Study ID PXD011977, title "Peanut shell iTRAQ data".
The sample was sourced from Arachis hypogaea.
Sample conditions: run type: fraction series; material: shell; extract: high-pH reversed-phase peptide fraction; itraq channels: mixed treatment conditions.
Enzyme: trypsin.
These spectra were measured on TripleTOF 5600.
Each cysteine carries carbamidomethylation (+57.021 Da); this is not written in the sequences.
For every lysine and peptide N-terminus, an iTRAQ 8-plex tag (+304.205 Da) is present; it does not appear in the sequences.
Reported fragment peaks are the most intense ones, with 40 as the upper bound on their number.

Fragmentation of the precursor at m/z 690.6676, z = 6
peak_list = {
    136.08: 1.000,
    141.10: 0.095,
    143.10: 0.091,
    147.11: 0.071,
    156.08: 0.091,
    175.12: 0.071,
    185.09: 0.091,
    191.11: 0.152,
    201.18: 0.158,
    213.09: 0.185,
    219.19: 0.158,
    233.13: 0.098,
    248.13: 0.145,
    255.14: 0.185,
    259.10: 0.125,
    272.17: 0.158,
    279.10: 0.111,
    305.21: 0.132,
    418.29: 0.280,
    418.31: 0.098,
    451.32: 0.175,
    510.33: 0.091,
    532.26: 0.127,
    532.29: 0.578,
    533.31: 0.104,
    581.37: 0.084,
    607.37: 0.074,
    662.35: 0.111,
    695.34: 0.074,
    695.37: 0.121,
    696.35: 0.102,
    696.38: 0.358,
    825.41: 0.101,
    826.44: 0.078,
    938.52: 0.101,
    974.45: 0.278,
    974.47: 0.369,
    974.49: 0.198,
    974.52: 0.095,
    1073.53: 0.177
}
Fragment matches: Y immonium = 136.08 | y1 = 175.12 | internal-PD-CO = 185.09 | internal-PD = 213.09 | y2-NH3 = 255.14 | y2 = 272.17 | intact tag = 305.21 | b1 = 418.29 | y4 = 532.29 | b2 = 581.37 | y5 = 695.34 | b3 = 696.38 | b5 = 974.47 | b6 = 1073.53
Call: IYDYDVYN[+0.9840]DLGNPDVDNSLARPVLGGSSEYPYPR (prob. 0.15); or IYDYDVYNDLGNPDVDN[+0.9840]SLARPVLGGSSEYPYPR (prob. 0.10); or IYDYDVYNDLGN[+0.9840]PDVDNSLARPVLGGSSEYPYPR (prob. 0.10)